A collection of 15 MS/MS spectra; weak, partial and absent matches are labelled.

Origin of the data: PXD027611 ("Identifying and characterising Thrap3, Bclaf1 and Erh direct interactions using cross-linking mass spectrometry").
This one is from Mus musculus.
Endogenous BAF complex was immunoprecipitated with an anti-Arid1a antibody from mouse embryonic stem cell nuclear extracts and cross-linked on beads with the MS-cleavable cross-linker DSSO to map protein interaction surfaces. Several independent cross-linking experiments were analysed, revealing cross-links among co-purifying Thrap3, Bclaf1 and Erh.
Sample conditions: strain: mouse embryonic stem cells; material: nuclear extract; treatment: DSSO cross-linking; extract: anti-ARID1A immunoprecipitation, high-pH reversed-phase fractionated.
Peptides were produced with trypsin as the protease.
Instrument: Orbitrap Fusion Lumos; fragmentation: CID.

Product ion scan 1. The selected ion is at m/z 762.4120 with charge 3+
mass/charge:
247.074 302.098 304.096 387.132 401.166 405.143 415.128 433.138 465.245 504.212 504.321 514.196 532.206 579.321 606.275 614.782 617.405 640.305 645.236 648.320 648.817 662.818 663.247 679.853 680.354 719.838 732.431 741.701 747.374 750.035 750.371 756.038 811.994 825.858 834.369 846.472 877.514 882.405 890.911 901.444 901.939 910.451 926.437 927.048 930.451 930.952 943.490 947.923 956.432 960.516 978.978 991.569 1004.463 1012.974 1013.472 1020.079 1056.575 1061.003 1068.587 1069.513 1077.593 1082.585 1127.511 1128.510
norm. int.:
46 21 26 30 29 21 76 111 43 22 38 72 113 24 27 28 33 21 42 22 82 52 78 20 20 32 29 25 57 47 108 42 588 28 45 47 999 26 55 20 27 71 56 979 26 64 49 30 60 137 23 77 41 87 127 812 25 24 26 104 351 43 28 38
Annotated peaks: 811.99 y15++, 877.51 y16++ +M, 927.05 y17++ +V, 991.57 y18++ +E, 1020.08 y19++ +G, 1077.59 y20++ +D, 247.07 b2 +MD, 304.10 b3 +G, 433.14 b4 +E, 532.21 b5 +V, 663.25 b6 +M, 1068.59 y20-H2O++, 415.13 b4-H2O, 514.20 b5-H2O, 645.24 b6-H2O, 405.14 a4, 504.21 a5, 302.10 internal DGE, 401.17 internal DGEV
Proposed sequence: MDGEVMPVVVVQNATVLDLKK [0.90]
Precursor mass error: -1.3 ppm | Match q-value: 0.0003 | Residues whose order the peaks leave open: P7-K21

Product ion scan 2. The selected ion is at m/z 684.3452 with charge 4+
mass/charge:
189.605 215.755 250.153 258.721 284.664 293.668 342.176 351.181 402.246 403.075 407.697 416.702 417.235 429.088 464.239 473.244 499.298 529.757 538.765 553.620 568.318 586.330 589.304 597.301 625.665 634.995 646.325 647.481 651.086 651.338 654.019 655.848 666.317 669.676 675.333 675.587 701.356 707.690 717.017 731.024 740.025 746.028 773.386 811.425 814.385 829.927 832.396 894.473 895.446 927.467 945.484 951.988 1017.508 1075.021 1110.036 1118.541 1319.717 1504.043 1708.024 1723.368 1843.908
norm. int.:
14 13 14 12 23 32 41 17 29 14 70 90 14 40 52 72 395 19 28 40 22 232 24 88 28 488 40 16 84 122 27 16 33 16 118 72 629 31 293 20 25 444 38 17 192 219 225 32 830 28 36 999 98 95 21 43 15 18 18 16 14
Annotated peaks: 402.25 y3 +LNR, 499.30 y4 +P, 250.15 y4++, 586.33 y5 +S, 293.67 y5++, 701.36 y6 +D, 351.18 y6++, 832.40 y7 +M, 416.70 y7++, 945.48 y8 +L, 473.24 y8++, 538.77 y9++ +M, 773.39 b14++, 829.93 b15++ +L, 553.62 b15+++, 895.45 b16++ +M, 597.30 b16+++, 951.99 b17++ +L, 635.00 b17+++, 1017.51 b18++ +M, 1075.02 b19++ +D, 717.02 b19+++, 1118.54 b20++ +S, 746.03 b20+++, 568.32 y5-H2O, 284.66 y5-H2O++, 342.18 y6-H2O++, 814.39 y7-H2O, 407.70 y7-H2O++, 927.47 y8-H2O, 464.24 y8-H2O++, 529.76 y9-H2O++
Proposed sequence: DPGEVRPDITHQSLLMLMDSPLNR [0.90]
Precursor mass error: -2.2 ppm | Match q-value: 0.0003 | Residues whose order the peaks leave open: D1-L14, L22-R24

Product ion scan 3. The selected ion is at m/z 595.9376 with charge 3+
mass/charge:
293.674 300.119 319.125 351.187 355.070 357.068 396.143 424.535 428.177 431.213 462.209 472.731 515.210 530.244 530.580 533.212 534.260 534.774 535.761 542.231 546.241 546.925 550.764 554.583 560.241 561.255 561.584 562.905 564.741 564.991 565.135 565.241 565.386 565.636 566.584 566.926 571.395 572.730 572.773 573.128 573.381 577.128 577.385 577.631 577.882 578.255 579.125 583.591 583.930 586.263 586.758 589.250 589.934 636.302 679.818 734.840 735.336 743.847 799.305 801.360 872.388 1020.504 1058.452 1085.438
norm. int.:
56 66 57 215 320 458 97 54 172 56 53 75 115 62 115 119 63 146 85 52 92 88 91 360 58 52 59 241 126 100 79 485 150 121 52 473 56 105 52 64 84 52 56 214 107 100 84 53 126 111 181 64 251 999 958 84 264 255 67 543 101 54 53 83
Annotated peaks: 293.67 y5++, 351.19 y6++ +D, 472.73 y8++ +QD, 636.30 y11++ +PTE, 679.82 y12++ +S, 743.85 y13++ +Q, 801.36 y14++ +D, 566.93 y15+++ +P, 300.12 b3 +SPD, 428.18 b4 +Q, 515.21 b5 +S, 1085.44 b10, 734.84 y13-H2O++, 735.34 y13-NH3++, 589.93 parent-H2O+++
Proposed sequence: SPDQSPTEQDDRTPGR [0.90]
Precursor mass error: -0.9 ppm | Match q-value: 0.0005 | Residues whose order the peaks leave open: P6-E8, Q9-D10, R12-R16

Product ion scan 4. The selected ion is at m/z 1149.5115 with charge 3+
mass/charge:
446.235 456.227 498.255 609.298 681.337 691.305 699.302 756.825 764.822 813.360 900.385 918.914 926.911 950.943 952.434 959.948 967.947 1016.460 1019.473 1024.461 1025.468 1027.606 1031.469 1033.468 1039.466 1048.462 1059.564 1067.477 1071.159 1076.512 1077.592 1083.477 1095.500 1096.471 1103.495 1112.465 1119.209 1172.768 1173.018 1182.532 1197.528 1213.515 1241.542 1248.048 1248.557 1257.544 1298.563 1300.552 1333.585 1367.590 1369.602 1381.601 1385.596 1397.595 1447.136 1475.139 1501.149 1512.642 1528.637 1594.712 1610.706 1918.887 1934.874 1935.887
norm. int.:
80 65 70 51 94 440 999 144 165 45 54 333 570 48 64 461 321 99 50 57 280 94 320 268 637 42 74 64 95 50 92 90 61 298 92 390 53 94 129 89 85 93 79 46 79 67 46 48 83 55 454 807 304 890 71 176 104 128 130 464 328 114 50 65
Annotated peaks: 446.24 y4, 609.30 y5 +Y, 813.36 y7 +GM[Oxidation], 900.39 y8 +S, 1112.47 y10 +PD, 1213.52 y11 +T, 1300.55 y12 +S, 1397.60 y13 +P, 699.30 y13++, 1528.64 y14 +M, 764.82 y14++, 926.91 y17++ +PNL, 1039.47 y19++ +PQ, 1103.50 y21++ +GA, 1182.53 y23++ +GT, 1248.05 y24++ +M, 1333.59 y26++ +GN, 1475.14 y29++ +GPE, 498.26 b5, 952.43 b10, 1083.48 b11 +M, 1241.54 b13 +GT, 1298.56 b14 +G, 1369.60 b15 +A, 1594.71 b17 +PQ, 1918.89 b20 +PNL, 1048.46 y10-CH4SO, 456.23 internal PNLM, 681.34 internal PQPNLM, 1248.56 y24++ isotope
Proposed sequence: TEPGIGPEGNMGTGAPQPNLMPSTPDSGM[Oxidation]YSPSR [0.99]
Precursor mass error: -2.8 ppm | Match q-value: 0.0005 | Residues whose order the peaks leave open: T1-I5, G6-E8, G9-N10, G12-T13, P16-Q17, P18-L20, P25-D26, G28-M29, S31-R34

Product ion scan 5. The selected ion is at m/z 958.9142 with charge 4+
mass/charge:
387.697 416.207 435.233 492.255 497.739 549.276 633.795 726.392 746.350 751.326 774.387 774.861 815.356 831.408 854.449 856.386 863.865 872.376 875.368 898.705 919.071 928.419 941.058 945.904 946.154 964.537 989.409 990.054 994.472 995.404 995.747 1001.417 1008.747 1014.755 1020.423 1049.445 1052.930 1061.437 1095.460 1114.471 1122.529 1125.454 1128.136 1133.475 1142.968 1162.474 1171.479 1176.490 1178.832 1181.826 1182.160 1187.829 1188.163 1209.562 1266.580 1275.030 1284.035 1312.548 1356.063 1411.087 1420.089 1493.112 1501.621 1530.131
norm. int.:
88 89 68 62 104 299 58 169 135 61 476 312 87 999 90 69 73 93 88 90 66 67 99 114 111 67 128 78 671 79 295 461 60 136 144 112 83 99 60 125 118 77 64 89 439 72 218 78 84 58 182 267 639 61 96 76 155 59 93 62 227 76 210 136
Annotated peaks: 435.23 y3 +YPR, 492.26 y4 +G, 549.28 y5 +G, 774.39 y7 +PQ, 387.70 y7++, 831.41 y8 +G, 416.21 y8++, 994.47 y9 +Y, 497.74 y9++, 1122.53 y10 +Q, 1209.56 y11 +S, 1266.58 y12 +G, 633.80 y12++, 746.35 y14++ +PQ, 774.86 y15++ +G, 856.39 y16++ +Y, 928.42 y18++ +GS, 751.33 b15++, 815.36 b16++ +Q, 872.38 b17++ +N, 989.41 b19++ +SM[Oxidation], 1061.44 b21++ +GS, 1142.97 b22++ +Y, 1171.48 b23++ +G, 1284.04 b25++ +PQ, 1312.55 b26++ +G, 1356.06 b27++ +S, 1420.09 b28++ +Q, 1530.13 b30++ +YG, 1049.45 b11-NH3, 863.87 b17-NH3++, 1052.93 b21-NH3++, 1162.47 b23-H2O++, 1275.03 b25-H2O++, 1411.09 b28-H2O++, 1493.11 b29-NH3++
Proposed sequence: QPSGGQMHSGVGSYQQNSM[Oxidation]GSYGPQGSQYGPQGGYPR [0.90]
Precursor mass error: -3.0 ppm | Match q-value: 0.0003 | Residues whose order the peaks leave open: Q1-Q15, S18-M19, G20-S21, P24-Q25, P31-Q32, Y35-R37

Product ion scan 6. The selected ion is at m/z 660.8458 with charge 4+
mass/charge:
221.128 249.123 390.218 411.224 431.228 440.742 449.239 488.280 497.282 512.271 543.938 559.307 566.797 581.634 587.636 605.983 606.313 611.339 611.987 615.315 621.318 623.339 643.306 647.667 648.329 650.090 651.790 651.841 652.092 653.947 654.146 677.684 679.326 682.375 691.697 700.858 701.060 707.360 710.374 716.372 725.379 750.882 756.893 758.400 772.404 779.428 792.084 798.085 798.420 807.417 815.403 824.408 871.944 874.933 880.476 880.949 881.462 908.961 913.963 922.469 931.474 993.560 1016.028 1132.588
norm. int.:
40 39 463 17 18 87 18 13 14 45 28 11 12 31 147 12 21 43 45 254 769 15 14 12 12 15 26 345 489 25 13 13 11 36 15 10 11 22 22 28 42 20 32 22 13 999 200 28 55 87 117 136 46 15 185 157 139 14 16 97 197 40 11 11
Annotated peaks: 411.22 y3 +TYK, 512.27 y4 +T, 611.34 y5 +V, 682.38 y6 +A, 779.43 y7 +P, 390.22 y7++, 880.48 y8 +T, 440.74 y8++, 993.56 y9 +L, 497.28 y9++, 798.09 y22+++, 249.12 b2 +TF, 449.24 b4 +TV, 679.33 b6 +TE, 807.42 b7 +K, 1132.59 b10 +PEV, 566.80 b10++, 623.34 b11++ +I, 716.37 b13++ +DA, 824.41 b15++ +SE, 880.95 b16++ +L, 931.47 b17++ +T, 488.28 y9-H2O++, 908.96 y17-NH3++, 431.23 b4-H2O, 707.36 b13-H2O++, 750.88 b14-H2O++, 815.40 b15-H2O++, 871.94 b16-H2O++, 922.47 b17-H2O++, 221.13 a2, 798.42 y22+++ isotope
Proposed sequence: TFTVTEKPEVIDASELTPAVTTYK [0.99]
Precursor mass error: -1.5 ppm | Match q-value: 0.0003 | Residues whose order the peaks leave open: T1-F2, T3-V4, T5-E6, P8-V10, D12-A13, S14-E15, T22-K24

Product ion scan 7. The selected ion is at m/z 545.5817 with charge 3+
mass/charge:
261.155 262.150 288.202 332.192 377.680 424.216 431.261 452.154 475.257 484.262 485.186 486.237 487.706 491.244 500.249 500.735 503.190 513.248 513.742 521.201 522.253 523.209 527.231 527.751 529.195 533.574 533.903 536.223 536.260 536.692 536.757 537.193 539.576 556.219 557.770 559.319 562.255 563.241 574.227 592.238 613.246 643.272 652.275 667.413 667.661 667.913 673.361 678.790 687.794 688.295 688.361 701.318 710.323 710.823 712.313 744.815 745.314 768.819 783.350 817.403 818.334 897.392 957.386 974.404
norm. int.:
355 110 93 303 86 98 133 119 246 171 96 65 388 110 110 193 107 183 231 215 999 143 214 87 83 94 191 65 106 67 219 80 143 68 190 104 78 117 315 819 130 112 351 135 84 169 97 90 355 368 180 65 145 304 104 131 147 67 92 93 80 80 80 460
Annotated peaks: 261.16 y2 +NK, 332.19 y3 +A, 431.26 y4 +V, 559.32 y5 +Q, 688.36 y6 +E, 817.40 y7 +E, 522.25 y9++ +PE, 557.77 y10++ +A, 710.32 y13++ +SSM, 521.20 b5, 592.24 b6 +A, 818.33 b8 +PE, 513.25 y9-H2O++, 513.74 y9-NH3++, 701.32 y13-H2O++, 503.19 b5-H2O, 574.23 b6-H2O, 539.58 parent-H2O+++, 485.19 internal PEEE, 613.25 internal PEEEQ, 712.31 internal PEEEQV
Proposed sequence: SQSSMAPEEEQVANK [0.99]
Precursor mass error: -1.3 ppm | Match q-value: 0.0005 | Residues whose order the peaks leave open: S1-Q2, S3-M5, P7-E8, N14-K15

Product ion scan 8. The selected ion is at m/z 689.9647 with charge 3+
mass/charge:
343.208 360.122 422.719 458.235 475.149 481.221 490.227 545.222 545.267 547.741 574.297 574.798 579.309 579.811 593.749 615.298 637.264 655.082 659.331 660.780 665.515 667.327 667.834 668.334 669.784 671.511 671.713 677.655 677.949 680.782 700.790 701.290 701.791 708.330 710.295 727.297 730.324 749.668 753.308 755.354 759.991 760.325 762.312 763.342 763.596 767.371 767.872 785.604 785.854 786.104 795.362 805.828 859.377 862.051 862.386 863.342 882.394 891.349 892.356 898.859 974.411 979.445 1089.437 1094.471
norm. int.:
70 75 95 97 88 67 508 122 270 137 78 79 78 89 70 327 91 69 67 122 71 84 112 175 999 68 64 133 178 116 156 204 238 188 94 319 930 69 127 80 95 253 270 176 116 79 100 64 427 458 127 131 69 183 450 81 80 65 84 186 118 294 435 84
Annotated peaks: 343.21 y3 +APR, 458.24 y4 +D, 545.27 y5 +S, 708.33 y6 +Y, 795.36 y7 +S, 882.39 y8 +S, 979.45 y9 +P, 490.23 y9++, 1094.47 y10 +D, 547.74 y10++, 669.78 y12++ +PM[Oxidation], 727.30 y13++ +D, 615.30 b5, 730.32 b6 +D, 974.41 b8 +PM[Oxidation], 1089.44 b9 +D, 545.22 b9++, 593.75 b10++ +P, 637.26 b11++ +S, 680.78 b12++ +S, 762.31 b13++ +Y, 805.83 b14++ +S, 863.34 b15++ +D, 898.86 b16++ +A, 481.22 y9-H2O++, 660.78 y12-H2O++, 753.31 b13-H2O++, 360.12 internal DPM[Oxidation], 475.15 internal DPM[Oxidation]D
Proposed sequence: KDEELDPM[Oxidation]DPSSYSDAPR [0.99]
Precursor mass error: -0.8 ppm | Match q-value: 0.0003 | Residues whose order the peaks leave open: K1-L5, P7-M8, P17-R18

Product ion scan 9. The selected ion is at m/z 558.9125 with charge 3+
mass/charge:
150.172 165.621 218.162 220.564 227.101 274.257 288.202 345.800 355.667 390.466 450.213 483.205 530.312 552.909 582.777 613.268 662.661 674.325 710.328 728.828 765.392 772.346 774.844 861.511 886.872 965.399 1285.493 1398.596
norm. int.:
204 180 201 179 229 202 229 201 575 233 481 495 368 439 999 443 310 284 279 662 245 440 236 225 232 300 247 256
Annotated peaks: 450.21 y4, 710.33 y6 +PY, 355.67 y6++, 582.78 y10++, 728.83 y12++ +YE, 772.35 y13++ +S, 965.40 b8, 483.21 b8++, 552.91 parent-H2O+++, 227.10 internal EP
Proposed sequence: MSYEPNKDPYGSMR [0.90]
Precursor mass error: -1.3 ppm | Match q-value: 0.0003 | Residues whose order the peaks leave open: Y3-E4, P5-D8, P9-Y10, G11-R14

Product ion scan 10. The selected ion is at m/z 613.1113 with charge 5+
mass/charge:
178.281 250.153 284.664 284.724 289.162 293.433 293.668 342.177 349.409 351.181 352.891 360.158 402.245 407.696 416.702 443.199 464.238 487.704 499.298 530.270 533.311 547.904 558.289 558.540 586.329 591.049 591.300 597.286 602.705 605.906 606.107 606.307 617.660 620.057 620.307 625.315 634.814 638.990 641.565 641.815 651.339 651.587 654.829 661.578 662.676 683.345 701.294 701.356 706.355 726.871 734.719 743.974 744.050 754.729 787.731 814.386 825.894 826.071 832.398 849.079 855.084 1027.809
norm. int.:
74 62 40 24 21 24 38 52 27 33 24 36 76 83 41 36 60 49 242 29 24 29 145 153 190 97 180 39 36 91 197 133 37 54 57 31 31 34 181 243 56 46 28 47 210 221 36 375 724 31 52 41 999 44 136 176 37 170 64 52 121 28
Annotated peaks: 289.16 y2 +NR, 402.25 y3 +L, 499.30 y4 +P, 250.15 y4++, 586.33 y5 +S, 293.67 y5++, 701.36 y6 +D, 351.18 y6++, 832.40 y7 +M, 416.70 y7++, 443.20 b4, 597.29 b11++, 662.68 b18+++, 706.36 b19+++ +M, 744.05 b20+++ +L, 787.73 b21+++ +M, 826.07 b22+++ +D, 855.08 b23+++ +S, 284.66 y5-H2O++, 683.35 y6-H2O, 342.18 y6-H2O++, 814.39 y7-H2O, 407.70 y7-H2O++, 464.24 y8-H2O++, 360.16 internal LMD
Proposed sequence: NGRDPGEVRPDITHQSLLMLMDSPLNR [0.90]
Precursor mass error: -1.0 ppm | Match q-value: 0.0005 | Residues whose order the peaks leave open: N1-D4, P5-D11, I12-L18, N26-R27

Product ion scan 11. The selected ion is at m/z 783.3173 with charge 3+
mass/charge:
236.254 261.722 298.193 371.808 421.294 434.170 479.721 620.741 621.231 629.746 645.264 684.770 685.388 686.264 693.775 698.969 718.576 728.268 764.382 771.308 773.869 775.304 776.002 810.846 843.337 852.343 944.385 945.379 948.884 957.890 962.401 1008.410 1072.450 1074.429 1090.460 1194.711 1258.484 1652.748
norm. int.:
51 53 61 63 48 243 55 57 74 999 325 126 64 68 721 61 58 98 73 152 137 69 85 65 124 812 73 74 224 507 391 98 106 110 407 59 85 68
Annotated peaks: 728.27 y6, 1258.48 y11, 629.75 y11++, 693.78 y12++ +Q, 775.30 y13++ +Y, 852.34 y15++ +PG, 957.89 y17++ +PN, 1008.41 y18++ +T, 434.17 b4, 645.26 b6 +PN, 962.40 b9 +PGY, 1090.46 b10 +Q, 620.74 y11-H2O++, 621.23 y11-NH3++, 684.77 y12-H2O++, 843.34 y15-H2O++, 948.88 y17-H2O++, 944.39 b9-H2O, 945.38 b9-NH3, 1072.45 b10-H2O
Proposed sequence: NSMTPNPGYQPSMNTSDM[Oxidation]M[Oxidation]GR [0.75]; NSMTPNPGYQPSM[Oxidation]NTSDM[Oxidation]MGR [0.05]; NSMTPNPGYQPSM[Oxidation]NTSDMM[Oxidation]GR [0.05]

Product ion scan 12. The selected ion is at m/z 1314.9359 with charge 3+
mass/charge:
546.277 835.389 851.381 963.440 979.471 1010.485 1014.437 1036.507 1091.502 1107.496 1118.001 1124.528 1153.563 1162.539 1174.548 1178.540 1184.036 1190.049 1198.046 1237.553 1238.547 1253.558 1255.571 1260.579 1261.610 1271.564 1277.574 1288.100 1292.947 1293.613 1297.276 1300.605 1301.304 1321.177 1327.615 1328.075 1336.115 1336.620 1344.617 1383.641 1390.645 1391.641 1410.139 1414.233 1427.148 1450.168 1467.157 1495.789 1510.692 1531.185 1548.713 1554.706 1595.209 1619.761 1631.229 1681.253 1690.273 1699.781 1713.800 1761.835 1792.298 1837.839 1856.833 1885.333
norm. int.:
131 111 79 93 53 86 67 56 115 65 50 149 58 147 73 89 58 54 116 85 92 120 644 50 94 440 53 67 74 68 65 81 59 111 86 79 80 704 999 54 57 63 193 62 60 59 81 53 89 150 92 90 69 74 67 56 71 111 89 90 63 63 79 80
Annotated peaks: 546.28 y4, 835.39 y7 +GTM, 963.44 y8 +Q, 1091.50 y9 +Q, 1162.54 y10 +A, 1261.61 y11 +V, 1390.65 y12 +E, 1548.71 y14 +SA, 1619.76 y15 +A, 979.47 y18++ +PIQ, 1036.51 y20++ +GG, 1288.10 y24++, 1336.62 y25++ +P, 1410.14 y26++ +M[Oxidation], 1467.16 y27++ +N, 1531.19 y28++ +Q, 1595.21 y29++ +Q, 1010.49 b11, 1124.53 b12 +N, 1271.56 b13 +M[Oxidation], 1327.62 y25-H2O++, 1107.50 b12-NH3, 1253.56 b13-H2O, 1391.64 y12 isotope
Proposed sequence: VSAPPGSSAQQNM[Oxidation]PPQMM[Oxidation]GGPIQASAEVAQQGTMWQGR [0.40]; VSAPPGSSAQQNM[Oxidation]PPQM[Oxidation]MGGPIQASAEVAQQGTMWQGR [0.35]; VSAPPGSSAQQNMPPQM[Oxidation]M[Oxidation]GGPIQASAEVAQQGTMWQGR [0.15]

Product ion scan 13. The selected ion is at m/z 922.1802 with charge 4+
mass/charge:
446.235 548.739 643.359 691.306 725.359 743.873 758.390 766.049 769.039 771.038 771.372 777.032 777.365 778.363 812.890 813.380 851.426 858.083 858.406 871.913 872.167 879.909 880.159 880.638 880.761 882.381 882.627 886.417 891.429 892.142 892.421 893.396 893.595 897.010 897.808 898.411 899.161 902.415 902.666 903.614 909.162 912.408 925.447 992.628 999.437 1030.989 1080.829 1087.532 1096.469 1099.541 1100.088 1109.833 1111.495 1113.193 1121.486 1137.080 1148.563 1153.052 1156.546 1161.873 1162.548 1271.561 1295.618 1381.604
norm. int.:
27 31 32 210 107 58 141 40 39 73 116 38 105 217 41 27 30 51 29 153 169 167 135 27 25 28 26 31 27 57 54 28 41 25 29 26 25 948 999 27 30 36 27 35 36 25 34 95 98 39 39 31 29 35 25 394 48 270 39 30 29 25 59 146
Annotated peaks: 446.24 y4, 1096.47 y10, 548.74 y10++, 1381.60 y13 +PST, 691.31 y13++, 777.37 b16++, 812.89 b17++ +A, 925.45 b19++ +PQ, 1030.99 b21++ +PN, 1087.53 b22++ +L, 1153.05 b23++ +M, 1295.62 b26++ +PST
Proposed sequence: VRTEPGIGPEGNMGTGAPQPNLMPSTPDSGMYSPSR [0.90]
Precursor mass error: -1.5 ppm | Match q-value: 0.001 | Residues whose order the peaks leave open: V1-G16, P18-Q19, P20-N21, P24-T26, P27-Y32, S33-R36

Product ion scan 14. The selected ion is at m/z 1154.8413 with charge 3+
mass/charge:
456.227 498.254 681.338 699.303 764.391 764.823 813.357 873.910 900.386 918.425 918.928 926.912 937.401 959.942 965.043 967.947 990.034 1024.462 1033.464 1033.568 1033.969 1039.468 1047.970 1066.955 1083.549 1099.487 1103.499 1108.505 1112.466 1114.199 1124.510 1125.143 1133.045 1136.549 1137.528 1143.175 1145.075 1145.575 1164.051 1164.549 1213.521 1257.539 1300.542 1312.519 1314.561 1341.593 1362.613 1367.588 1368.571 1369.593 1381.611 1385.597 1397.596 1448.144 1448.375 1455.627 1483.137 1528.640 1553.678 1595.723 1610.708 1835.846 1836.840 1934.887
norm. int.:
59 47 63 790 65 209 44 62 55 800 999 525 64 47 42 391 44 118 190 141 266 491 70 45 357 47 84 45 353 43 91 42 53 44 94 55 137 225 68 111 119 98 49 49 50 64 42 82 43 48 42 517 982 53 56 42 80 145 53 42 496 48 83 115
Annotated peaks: 813.36 y7, 900.39 y8 +S, 1112.47 y10 +PD, 1213.52 y11 +T, 1300.54 y12 +S, 1397.60 y13 +P, 699.30 y13++, 1528.64 y14 +M, 764.82 y14++, 926.91 y17++ +PNL, 1039.47 y19++ +PQ, 1103.50 y21++ +GA, 1483.14 y29++, 498.25 b5, 1257.54 b13, 1314.56 b14 +G, 1385.60 b15 +A, 1610.71 b17 +PQ, 1934.89 b20 +PNL, 1367.59 b15-H2O, 1368.57 b15-NH3, 456.23 internal PNLM, 681.34 internal PQPNLM
Proposed sequence: TEPGIGPEGNM[Oxidation]GTGAPQPNLMPSTPDSGM[Oxidation]YSPSR [0.90]
Precursor mass error: -4.4 ppm | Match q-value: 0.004 | Residues whose order the peaks leave open: T1-I5, G6-T13, P16-Q17, P18-L20, P25-D26, G28-R34

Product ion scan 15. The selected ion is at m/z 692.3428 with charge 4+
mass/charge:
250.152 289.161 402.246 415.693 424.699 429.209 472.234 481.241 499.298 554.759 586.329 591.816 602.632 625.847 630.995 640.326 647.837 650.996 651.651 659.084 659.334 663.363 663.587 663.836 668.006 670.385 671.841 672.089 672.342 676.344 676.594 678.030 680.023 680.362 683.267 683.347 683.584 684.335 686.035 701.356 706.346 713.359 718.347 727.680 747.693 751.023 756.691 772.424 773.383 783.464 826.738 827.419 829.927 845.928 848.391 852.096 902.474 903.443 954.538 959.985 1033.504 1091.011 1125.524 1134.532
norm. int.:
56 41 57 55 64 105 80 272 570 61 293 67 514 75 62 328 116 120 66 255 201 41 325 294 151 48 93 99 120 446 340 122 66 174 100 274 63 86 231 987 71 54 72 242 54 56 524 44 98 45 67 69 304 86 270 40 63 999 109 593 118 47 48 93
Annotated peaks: 289.16 y2 +NR, 402.25 y3 +L, 499.30 y4 +P, 250.15 y4++, 586.33 y5 +S, 701.36 y6 +D, 848.39 y7 +M[Oxidation], 424.70 y7++, 481.24 y8++ +L, 554.76 y9++ +M[Oxidation], 852.10 y22+++, 663.59 y23++++ +P, 773.38 b14++, 829.93 b15++ +L, 903.44 b16++ +M[Oxidation], 602.63 b16+++, 959.99 b17++ +L, 640.33 b17+++, 1033.50 b18++ +M[Oxidation], 1091.01 b19++ +D, 727.68 b19+++, 1134.53 b20++ +S, 756.69 b20+++, 826.74 b22+++ +PL, 683.35 y6-H2O, 684.34 y6-NH3, 415.69 y7-H2O++, 472.23 y8-H2O++, 659.33 y11-NH3++, 1125.52 b20-H2O++, 676.34 parent-CH4SO++++, 663.84 y23++++ isotope, 676.59 parent-CH4SO++++ isotope
Proposed sequence: DPGEVRPDITHQSLLM[Oxidation]LM[Oxidation]DSPLNR [0.90]
Precursor mass error: -2.0 ppm | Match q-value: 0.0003 | Residues whose order the peaks leave open: G3-L14, N23-R24